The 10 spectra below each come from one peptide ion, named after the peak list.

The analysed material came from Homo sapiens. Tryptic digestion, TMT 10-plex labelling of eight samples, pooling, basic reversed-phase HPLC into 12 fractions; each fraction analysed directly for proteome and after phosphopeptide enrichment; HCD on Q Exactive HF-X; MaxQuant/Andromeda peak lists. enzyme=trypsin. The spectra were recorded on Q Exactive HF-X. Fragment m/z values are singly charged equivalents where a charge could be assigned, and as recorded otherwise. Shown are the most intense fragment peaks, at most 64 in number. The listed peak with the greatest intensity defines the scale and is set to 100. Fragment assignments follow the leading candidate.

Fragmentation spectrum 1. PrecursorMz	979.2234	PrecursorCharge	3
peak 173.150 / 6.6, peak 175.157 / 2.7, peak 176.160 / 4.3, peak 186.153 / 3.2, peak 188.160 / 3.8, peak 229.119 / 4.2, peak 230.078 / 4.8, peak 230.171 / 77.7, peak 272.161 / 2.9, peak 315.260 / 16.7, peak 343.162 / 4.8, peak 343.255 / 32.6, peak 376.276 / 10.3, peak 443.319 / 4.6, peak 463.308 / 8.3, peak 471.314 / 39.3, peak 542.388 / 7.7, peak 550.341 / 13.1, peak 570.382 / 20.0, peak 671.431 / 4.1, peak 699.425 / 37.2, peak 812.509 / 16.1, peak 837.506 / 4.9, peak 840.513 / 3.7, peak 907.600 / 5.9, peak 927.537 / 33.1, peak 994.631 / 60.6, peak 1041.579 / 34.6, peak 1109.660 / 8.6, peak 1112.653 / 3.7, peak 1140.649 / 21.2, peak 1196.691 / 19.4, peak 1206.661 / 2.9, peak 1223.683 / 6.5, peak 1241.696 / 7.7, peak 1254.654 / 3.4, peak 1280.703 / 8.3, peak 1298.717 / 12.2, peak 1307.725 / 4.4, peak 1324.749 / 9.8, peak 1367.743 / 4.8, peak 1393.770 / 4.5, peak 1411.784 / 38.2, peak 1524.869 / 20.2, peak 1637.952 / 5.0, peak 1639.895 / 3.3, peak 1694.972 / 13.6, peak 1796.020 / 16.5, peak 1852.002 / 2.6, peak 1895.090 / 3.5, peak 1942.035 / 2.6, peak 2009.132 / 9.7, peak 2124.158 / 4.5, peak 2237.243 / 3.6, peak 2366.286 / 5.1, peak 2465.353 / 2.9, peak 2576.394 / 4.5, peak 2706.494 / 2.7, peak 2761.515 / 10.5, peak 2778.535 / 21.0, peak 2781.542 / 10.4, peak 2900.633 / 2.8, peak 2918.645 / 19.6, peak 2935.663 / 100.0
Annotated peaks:
m/z 376.28: y1
m/z 463.31: y2
m/z 550.34: y3
m/z 907.60: y4
m/z 994.63: y5
m/z 1109.66: y6
m/z 1196.69: y7
m/z 1324.75: y8
m/z 1637.95: y11
m/z 1694.97: y12
m/z 1796.02: y13
m/z 1895.09: y14
m/z 2009.13: y15
m/z 2124.16: y16
m/z 2237.24: y17
m/z 2366.29: y18
m/z 2465.35: y19
m/z 343.26: b1
m/z 471.31: b2
m/z 570.38: b3
m/z 699.43: b4
m/z 812.51: b5
m/z 927.54: b6
m/z 1041.58: b7
m/z 1140.65: b8
m/z 1241.70: b9
m/z 1298.72: b10
m/z 1942.04: b16
m/z 1280.70: b20^2
m/z 1307.73: y8-NH3
m/z 2576.39: y20-NH3
m/z 1223.68: b9-H2O
m/z 315.26: a1
m/z 443.32: a2
m/z 542.39: a3
m/z 671.43: a4
m/z 1112.65: a8
m/z 2935.66: prec
m/z 229.12: int(VE)
m/z 230.08: int(DN)
m/z 272.16: int(TGL)
m/z 343.16: int(LDN)
m/z 230.17: cleaved tag
Peptide: (tmt)-LQVELDNVTGLLSQSDSK(tmt)SSK(tmt), confident

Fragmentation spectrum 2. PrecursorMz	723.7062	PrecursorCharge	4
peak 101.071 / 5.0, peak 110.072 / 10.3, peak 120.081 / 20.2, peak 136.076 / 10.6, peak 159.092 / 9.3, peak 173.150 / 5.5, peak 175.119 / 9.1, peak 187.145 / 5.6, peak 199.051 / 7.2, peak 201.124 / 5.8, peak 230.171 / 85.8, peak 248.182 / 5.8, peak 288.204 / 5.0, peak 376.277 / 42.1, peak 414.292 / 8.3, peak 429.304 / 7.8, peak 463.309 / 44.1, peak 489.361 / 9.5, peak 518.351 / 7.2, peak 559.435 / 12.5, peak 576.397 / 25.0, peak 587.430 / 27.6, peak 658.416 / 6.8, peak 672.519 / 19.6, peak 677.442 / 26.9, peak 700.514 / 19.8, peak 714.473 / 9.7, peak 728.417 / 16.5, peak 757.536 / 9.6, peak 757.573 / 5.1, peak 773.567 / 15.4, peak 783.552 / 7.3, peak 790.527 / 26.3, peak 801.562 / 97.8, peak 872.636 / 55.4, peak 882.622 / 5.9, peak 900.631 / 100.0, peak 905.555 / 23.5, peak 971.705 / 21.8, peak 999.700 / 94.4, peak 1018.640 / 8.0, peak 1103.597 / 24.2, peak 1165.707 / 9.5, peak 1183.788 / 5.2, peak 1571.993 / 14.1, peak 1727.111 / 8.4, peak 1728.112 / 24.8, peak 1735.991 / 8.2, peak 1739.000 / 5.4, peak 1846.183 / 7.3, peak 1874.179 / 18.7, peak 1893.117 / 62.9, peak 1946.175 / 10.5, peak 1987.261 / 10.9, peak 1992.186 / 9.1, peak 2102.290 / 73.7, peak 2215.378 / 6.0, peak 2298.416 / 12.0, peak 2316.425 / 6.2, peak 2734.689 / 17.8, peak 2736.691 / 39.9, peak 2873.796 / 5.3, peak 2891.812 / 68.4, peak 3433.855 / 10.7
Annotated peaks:
m/z 376.28: y1
m/z 463.31: y2
m/z 576.40: y3
m/z 677.44: y4
m/z 790.53: y5
m/z 905.56: y6
m/z 1018.64: y7
m/z 1165.71: y8
m/z 1893.12: y13
m/z 1992.19: y14
m/z 587.43: b1
m/z 700.51: b2
m/z 801.56: b3
m/z 900.63: b4
m/z 999.70: b5
m/z 1183.79: b7
m/z 1727.11: b10
m/z 1874.18: b11
m/z 1987.26: b12
m/z 2102.29: b13
m/z 2215.38: b14
m/z 2316.43: b15
m/z 783.55: b3-H2O
m/z 882.62: b4-H2O
m/z 2298.42: b15-H2O
m/z 559.44: a1
m/z 672.52: a2
m/z 773.57: a3
m/z 872.64: a4
m/z 971.71: a5
m/z 1846.18: a11
m/z 2891.81: prec
m/z 201.12: int(TV)
m/z 429.30: int(AK(tmt))
m/z 728.42: int(PSAK(tmt)D)
m/z 120.08: F immonium
m/z 230.17: cleaved tag
Peptide: (tmt)-K(tmt)ITVVPSAK(tmt)DFIDLTLSK(tmt), confident

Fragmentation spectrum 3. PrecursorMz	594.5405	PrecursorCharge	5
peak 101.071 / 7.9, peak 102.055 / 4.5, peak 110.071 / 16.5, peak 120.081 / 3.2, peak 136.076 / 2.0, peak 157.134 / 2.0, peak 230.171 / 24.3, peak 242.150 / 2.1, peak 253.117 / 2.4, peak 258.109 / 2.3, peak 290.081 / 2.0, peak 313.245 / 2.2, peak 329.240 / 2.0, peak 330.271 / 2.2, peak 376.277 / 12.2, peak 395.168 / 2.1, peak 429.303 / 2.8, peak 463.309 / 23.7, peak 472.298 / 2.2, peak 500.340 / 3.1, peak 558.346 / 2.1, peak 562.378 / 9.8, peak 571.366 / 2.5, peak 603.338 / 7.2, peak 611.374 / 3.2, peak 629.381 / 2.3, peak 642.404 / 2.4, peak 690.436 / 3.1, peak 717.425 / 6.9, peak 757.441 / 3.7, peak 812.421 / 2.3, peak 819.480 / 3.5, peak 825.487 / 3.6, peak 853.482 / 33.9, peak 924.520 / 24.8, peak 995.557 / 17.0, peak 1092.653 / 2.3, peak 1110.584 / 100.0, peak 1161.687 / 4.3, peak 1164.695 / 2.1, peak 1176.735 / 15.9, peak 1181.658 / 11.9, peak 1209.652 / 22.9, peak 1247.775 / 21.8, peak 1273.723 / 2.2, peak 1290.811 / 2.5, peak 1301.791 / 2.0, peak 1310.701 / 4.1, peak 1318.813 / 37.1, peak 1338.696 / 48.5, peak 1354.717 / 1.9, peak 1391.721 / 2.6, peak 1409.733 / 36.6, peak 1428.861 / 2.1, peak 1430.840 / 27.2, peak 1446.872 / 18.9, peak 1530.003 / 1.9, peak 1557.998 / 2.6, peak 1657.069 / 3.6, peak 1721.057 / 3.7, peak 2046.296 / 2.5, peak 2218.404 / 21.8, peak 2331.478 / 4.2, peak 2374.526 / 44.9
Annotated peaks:
m/z 376.28: y1
m/z 463.31: y2
m/z 562.38: y3
m/z 690.44: y4
m/z 819.48: y5
m/z 1176.74: y6
m/z 1247.78: y7
m/z 1318.81: y8
m/z 1446.87: y9
m/z 472.30: b2
m/z 603.34: b3
m/z 853.48: b5
m/z 924.52: b6
m/z 995.56: b7
m/z 1110.58: b8
m/z 1209.65: b9
m/z 1338.70: b10
m/z 1409.73: b11
m/z 1301.79: y8-NH3
m/z 1428.86: y9-H2O
m/z 1391.72: b11-H2O
m/z 825.49: a5
m/z 1181.66: a9
m/z 1310.70: a10
m/z 242.15: int(LQ)
m/z 258.11: int(EQ)
m/z 395.17: int(HAAD)
m/z 429.30: int(AK(tmt))
m/z 500.34: int(AAK(tmt))
m/z 558.35: int(AK(tmt)E)
m/z 629.38: int(AAK(tmt)E)
m/z 101.07: Q immonium
m/z 102.06: E immonium
m/z 110.07: H immonium
m/z 230.17: cleaved tag
Peptide: (tmt)-ELMLHAADVEALQAAK(tmt)EQVSK(tmt), confident

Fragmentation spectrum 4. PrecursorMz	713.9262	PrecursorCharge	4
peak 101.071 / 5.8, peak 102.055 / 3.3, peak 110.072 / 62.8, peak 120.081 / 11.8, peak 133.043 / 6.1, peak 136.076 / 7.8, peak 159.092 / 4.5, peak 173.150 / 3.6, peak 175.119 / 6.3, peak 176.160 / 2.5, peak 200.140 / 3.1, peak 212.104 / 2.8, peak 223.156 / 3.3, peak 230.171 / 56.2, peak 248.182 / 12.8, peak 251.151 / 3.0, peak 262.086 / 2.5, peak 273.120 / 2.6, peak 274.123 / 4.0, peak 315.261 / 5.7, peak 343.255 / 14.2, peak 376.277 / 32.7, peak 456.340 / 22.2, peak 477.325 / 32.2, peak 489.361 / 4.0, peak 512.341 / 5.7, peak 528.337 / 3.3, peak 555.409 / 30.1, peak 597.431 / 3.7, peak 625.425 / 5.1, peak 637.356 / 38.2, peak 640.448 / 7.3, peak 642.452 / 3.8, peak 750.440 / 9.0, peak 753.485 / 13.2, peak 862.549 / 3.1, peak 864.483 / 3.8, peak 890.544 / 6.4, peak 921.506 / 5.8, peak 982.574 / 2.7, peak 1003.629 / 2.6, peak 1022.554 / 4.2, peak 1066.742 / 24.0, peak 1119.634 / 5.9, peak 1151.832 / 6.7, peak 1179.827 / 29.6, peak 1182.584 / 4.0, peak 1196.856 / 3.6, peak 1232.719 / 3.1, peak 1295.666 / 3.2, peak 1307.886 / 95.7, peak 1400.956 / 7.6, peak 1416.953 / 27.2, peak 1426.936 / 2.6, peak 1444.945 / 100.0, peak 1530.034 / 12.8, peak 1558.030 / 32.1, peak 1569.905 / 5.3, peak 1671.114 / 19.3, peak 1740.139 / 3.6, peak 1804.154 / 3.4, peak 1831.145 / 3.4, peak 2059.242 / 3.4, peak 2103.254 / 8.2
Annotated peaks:
m/z 376.28: y1
m/z 477.33: y2
m/z 637.36: y3
m/z 750.44: y4
m/z 864.48: y5
m/z 921.51: y6
m/z 1022.55: y7
m/z 1182.58: y8
m/z 1295.67: y9
m/z 343.26: b1
m/z 456.34: b2
m/z 555.41: b3
m/z 1066.74: b6
m/z 1179.83: b7
m/z 1307.89: b8
m/z 1444.95: b9
m/z 1558.03: b10
m/z 1671.11: b11
m/z 1831.15: b12
m/z 2103.25: b15
m/z 1426.94: b9-H2O
m/z 315.26: a1
m/z 1151.83: a7
m/z 1416.95: a9
m/z 1530.03: a10
m/z 223.16: int(HI-CO)
m/z 251.15: int(HI)
m/z 262.09: int(C(cam)T)
m/z 273.12: int(TGN)
m/z 274.12: int(LC(cam))
m/z 512.34: int(PGK(tmt))
m/z 625.43: int(PGK(tmt)I)
m/z 753.49: int(PGK(tmt)IQ)
m/z 890.54: int(PGK(tmt)IQH)
m/z 101.07: Q immonium
m/z 110.07: H immonium
m/z 133.04: C(cam) immonium
m/z 230.17: cleaved tag
Peptide: (tmt)-LLVPGK(tmt)IQHILC(cam)TGNLC(cam)TK(tmt), confident

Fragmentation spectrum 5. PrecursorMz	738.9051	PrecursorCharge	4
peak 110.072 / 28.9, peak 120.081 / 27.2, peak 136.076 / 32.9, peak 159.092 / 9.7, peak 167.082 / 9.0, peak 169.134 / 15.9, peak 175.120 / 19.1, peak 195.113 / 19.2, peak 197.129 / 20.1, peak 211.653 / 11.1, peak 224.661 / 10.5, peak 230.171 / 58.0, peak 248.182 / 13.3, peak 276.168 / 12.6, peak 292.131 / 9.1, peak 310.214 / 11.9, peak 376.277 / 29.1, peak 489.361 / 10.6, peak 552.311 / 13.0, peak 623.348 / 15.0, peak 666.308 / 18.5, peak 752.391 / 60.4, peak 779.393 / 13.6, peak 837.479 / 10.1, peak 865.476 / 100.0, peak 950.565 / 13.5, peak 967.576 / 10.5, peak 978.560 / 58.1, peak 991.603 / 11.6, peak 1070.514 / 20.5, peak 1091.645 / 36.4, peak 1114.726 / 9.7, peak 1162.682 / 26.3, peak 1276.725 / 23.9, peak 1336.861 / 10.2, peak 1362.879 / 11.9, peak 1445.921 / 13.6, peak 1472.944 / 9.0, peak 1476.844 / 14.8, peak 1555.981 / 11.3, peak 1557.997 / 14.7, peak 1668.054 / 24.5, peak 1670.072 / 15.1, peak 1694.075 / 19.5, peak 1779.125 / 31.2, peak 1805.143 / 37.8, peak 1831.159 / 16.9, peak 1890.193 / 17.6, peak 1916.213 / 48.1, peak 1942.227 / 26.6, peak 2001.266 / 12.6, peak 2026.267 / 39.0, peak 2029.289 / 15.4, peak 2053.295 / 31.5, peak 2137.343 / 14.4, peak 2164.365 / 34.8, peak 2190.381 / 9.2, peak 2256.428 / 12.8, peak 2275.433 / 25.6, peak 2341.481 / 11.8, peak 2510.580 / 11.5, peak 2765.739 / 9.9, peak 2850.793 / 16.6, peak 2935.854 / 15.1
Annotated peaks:
m/z 175.12: y1
m/z 276.17: y2
m/z 666.31: y6
m/z 779.39: y7
m/z 1070.51: y9
m/z 552.31: b3
m/z 623.35: b4
m/z 752.39: b5
m/z 865.48: b6
m/z 978.56: b7
m/z 1091.65: b8
m/z 1162.68: b9
m/z 1276.73: b10
m/z 837.48: a6
m/z 950.57: a7
m/z 310.21: int(PVL)
m/z 110.07: H immonium
m/z 136.08: Y immonium
m/z 230.17: cleaved tag
Peptide: (tmt)-ANHAELILANPSPVLIYQISSSETR, confident

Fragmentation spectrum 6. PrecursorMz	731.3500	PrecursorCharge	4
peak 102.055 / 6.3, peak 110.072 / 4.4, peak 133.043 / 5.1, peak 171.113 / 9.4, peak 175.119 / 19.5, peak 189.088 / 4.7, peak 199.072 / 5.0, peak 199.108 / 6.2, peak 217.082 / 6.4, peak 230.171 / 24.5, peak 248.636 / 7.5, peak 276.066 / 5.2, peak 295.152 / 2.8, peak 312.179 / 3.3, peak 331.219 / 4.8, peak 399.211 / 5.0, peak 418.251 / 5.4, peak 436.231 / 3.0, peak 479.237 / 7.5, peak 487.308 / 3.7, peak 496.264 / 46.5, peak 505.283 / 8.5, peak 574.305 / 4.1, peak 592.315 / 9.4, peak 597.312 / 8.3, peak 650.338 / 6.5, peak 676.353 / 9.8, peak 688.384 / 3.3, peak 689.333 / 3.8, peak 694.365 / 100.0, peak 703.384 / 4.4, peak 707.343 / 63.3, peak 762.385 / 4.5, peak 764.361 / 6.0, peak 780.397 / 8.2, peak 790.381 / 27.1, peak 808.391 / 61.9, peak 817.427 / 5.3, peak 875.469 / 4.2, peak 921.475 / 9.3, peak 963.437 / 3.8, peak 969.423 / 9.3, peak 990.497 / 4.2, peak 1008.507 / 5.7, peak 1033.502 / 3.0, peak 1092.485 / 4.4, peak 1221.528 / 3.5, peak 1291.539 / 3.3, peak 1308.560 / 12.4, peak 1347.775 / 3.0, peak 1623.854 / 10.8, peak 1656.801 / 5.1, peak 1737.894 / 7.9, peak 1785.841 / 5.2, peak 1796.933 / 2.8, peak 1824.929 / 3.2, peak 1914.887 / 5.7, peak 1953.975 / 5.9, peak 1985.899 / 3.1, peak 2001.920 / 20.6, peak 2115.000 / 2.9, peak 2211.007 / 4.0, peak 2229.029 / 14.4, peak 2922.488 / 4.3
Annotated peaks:
m/z 175.12: y1
m/z 312.18: y2
m/z 399.21: y3
m/z 496.26: y4
m/z 248.64: y4^2
m/z 597.31: y5
m/z 694.37: y6
m/z 969.42: y8
m/z 1656.80: y12
m/z 1785.84: y13
m/z 1914.89: y14
m/z 2001.92: y15
m/z 2115.00: y16
m/z 331.22: b1
m/z 418.25: b2
m/z 505.28: b3
m/z 592.32: b4
m/z 707.34: b5
m/z 808.39: b6
m/z 921.48: b7
m/z 1008.51: b8
m/z 1623.85: b11
m/z 1737.89: b12
m/z 1824.93: b13
m/z 1953.98: b14
m/z 2229.03: b16
m/z 295.15: y2-NH3
m/z 479.24: y4-NH3
m/z 676.35: y6-H2O
m/z 574.31: b4-H2O
m/z 689.33: b5-H2O
m/z 790.38: b6-H2O
m/z 990.50: b8-H2O
m/z 2211.01: b16-H2O
m/z 780.40: a6
m/z 1796.93: a13
m/z 171.11: int(PT-CO)
m/z 189.09: int(DT-CO)
m/z 199.07: int(DT-H2O)
m/z 199.11: int(PT)
m/z 217.08: int(DT)
m/z 276.07: int(C(cam)D)
m/z 487.31: int(EK(tmt))
m/z 688.38: int(EK(tmt)NS)
m/z 703.38: int(SEEK(tmt))
m/z 102.06: E immonium
m/z 110.07: H immonium
m/z 133.04: C(cam) immonium
m/z 230.17: cleaved tag
Peptide: (tmt)-TSSSDTLSEEK(tmt)NSEC(cam)DPTPSHR, confident

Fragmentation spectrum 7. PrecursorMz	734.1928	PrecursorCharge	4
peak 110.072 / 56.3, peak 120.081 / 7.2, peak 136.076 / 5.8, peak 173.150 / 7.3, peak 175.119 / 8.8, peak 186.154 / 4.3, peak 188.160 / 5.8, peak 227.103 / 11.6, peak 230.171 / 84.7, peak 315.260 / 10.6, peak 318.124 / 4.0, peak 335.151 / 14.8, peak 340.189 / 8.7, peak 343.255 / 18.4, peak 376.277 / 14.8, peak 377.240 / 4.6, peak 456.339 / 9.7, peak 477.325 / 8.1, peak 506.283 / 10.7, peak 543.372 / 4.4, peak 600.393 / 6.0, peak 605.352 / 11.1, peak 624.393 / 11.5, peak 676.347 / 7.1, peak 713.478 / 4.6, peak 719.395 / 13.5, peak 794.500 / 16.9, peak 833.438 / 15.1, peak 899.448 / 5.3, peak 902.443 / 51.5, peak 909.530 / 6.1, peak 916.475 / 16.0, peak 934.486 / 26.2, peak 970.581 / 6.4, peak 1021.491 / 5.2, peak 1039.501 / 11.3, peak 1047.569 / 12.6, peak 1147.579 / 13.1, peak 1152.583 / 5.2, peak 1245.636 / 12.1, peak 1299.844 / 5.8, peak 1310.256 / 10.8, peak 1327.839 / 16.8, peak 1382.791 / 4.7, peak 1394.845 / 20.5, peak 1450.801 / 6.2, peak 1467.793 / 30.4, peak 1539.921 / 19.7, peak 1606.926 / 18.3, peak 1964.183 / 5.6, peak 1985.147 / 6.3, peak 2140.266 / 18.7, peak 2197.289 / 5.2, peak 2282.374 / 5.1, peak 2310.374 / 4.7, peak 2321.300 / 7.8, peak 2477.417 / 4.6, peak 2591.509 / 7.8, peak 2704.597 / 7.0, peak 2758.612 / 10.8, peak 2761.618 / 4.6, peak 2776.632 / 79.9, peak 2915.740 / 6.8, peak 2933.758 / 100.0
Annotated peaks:
m/z 376.28: y1
m/z 477.33: y2
m/z 624.39: y3
m/z 794.50: y5
m/z 909.53: y6
m/z 1394.85: y8
m/z 1606.93: y10
m/z 1964.18: y11
m/z 2591.51: y17
m/z 343.26: b1
m/z 456.34: b2
m/z 543.37: b3
m/z 600.39: b4
m/z 713.48: b5
m/z 970.58: b7
m/z 1327.84: b8
m/z 1539.92: b10
m/z 2140.27: b13
m/z 2197.29: b14
m/z 2310.37: b15
m/z 315.26: a1
m/z 1299.84: a8
m/z 2282.37: a15
m/z 2933.76: prec
m/z 120.08: F immonium
m/z 230.17: cleaved tag
Peptide: (tmt)-LLSGLQEK(tmt)PDQK(tmt)DGIFTK(tmt), confident

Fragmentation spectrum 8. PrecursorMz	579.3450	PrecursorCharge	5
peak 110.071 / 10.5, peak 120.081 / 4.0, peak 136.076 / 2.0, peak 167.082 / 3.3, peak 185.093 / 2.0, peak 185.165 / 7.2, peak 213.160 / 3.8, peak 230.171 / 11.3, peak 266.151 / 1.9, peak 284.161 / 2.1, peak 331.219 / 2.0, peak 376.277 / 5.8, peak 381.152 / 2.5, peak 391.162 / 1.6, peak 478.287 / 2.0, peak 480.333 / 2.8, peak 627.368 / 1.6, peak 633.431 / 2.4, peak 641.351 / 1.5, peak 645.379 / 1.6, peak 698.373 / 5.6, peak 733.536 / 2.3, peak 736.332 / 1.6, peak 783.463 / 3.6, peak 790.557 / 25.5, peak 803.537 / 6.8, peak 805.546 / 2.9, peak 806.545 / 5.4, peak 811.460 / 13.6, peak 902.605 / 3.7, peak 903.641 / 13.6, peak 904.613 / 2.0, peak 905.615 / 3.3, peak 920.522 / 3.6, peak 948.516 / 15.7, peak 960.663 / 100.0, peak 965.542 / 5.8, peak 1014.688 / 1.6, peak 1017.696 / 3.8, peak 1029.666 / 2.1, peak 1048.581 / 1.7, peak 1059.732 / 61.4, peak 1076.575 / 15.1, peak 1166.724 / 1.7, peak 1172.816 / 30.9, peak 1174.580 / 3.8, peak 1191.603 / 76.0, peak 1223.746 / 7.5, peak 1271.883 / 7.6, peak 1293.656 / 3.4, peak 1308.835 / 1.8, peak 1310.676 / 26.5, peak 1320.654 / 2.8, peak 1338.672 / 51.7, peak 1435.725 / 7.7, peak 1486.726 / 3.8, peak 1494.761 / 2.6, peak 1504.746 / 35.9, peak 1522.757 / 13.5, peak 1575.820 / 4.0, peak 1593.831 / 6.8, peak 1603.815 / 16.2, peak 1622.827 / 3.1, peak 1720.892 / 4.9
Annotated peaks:
m/z 376.28: y1
m/z 733.54: y2
m/z 790.56: y3
m/z 903.64: y4
m/z 960.66: y5
m/z 1059.73: y6
m/z 1172.82: y7
m/z 1271.88: y8
m/z 331.22: b1
m/z 478.29: b2
m/z 641.35: b3
m/z 698.37: b4
m/z 811.46: b5
m/z 948.52: b6
m/z 1076.58: b7
m/z 1191.60: b8
m/z 1338.67: b9
m/z 1435.73: b10
m/z 1522.76: b11
m/z 1720.89: b13
m/z 1174.58: b8-NH3
m/z 1320.65: b9-H2O
m/z 1504.75: b11-H2O
m/z 1603.82: b12-H2O
m/z 783.46: a5
m/z 920.52: a6
m/z 1048.58: a7
m/z 1310.68: a9
m/z 1494.76: a11
m/z 167.08: int(PS-H2O)
m/z 185.09: int(PS)
m/z 185.17: int(VL-CO)
m/z 213.16: int(VL)
m/z 266.15: int(PSV-H2O)
m/z 284.16: int(PSV)
m/z 381.15: int(HQD)
m/z 391.16: int(QDF)
m/z 110.07: H immonium
m/z 120.08: F immonium
m/z 136.08: Y immonium
m/z 230.17: cleaved tag
Peptide: (tmt)-TFYGLHQDFPSVVLVGLGK(tmt)K(tmt), confident

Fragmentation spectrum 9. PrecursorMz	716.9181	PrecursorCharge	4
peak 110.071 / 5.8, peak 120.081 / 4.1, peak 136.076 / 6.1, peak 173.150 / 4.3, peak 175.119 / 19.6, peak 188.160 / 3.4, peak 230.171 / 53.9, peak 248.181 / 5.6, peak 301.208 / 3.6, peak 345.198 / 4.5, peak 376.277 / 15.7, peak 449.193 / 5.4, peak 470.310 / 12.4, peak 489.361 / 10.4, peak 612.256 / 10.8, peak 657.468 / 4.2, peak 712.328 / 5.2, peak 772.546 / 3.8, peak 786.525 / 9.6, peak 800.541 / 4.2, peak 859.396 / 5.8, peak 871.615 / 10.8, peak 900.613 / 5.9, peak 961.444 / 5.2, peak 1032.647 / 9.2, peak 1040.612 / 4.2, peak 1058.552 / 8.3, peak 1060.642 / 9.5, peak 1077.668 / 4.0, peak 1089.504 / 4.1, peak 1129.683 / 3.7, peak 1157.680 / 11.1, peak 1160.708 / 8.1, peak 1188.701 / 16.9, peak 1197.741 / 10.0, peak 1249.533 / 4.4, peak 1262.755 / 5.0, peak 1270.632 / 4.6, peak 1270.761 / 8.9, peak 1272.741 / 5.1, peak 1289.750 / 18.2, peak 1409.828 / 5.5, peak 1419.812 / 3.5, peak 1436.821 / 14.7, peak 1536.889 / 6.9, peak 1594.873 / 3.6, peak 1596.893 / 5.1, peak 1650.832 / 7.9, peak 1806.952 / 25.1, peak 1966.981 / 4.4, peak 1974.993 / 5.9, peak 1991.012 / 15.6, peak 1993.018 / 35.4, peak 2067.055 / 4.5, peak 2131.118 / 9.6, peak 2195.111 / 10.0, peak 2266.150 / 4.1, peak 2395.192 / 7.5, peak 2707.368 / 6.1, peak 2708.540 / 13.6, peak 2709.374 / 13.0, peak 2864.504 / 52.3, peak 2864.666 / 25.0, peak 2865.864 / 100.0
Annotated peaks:
m/z 376.28: y1
m/z 1197.74: y6
m/z 800.54: b3
m/z 1157.68: b6
m/z 1270.76: b7
m/z 1596.89: b9
m/z 772.55: a3
m/z 1129.68: a6
m/z 2864.67: prec
m/z 110.07: H immonium
m/z 136.08: Y immonium
m/z 230.17: cleaved tag
Peptide: (tmt)-VNK(tmt)PMELYYAPTK(tmt)EHK(tmt), probable

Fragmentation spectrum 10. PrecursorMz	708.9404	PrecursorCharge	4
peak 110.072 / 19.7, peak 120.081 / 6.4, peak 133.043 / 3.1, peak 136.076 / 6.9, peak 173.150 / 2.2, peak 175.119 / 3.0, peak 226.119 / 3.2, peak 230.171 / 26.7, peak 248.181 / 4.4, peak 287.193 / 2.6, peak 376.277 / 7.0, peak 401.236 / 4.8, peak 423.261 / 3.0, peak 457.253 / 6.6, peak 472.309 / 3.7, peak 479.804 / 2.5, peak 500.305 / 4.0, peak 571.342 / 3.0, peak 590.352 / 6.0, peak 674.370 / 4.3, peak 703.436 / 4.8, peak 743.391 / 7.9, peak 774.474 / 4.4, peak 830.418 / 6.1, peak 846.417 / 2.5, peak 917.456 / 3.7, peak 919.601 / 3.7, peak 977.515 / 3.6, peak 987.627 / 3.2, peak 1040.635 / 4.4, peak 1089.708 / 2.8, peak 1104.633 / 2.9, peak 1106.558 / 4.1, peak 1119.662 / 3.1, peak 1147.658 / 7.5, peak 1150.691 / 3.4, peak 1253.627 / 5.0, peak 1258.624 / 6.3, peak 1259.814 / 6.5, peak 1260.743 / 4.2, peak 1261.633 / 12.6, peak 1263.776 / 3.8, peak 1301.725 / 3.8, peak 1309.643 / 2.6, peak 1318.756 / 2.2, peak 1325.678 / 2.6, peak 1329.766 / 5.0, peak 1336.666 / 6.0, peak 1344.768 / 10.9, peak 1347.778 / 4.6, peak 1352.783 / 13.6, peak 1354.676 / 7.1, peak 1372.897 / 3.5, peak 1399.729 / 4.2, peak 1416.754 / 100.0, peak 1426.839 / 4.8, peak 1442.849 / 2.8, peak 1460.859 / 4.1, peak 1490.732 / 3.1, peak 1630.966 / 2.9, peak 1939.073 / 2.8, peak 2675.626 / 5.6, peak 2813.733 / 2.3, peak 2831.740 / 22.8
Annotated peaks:
m/z 376.28: y1
m/z 919.60: y4
m/z 1089.71: y6
m/z 1259.81: y8
m/z 1372.90: y9
m/z 287.19: b1
m/z 987.63: b5
m/z 1147.66: b6
m/z 1260.74: b7
m/z 1347.78: b8
m/z 1460.86: b9
m/z 1630.97: b11
m/z 1329.77: b8-H2O
m/z 1442.85: b9-H2O
m/z 1119.66: a6
m/z 133.04: C(cam) immonium
m/z 230.17: cleaved tag
Peptide: (tmt)-GK(tmt)TIEC(cam)ISLIGLAVGK(tmt)EK(tmt), probable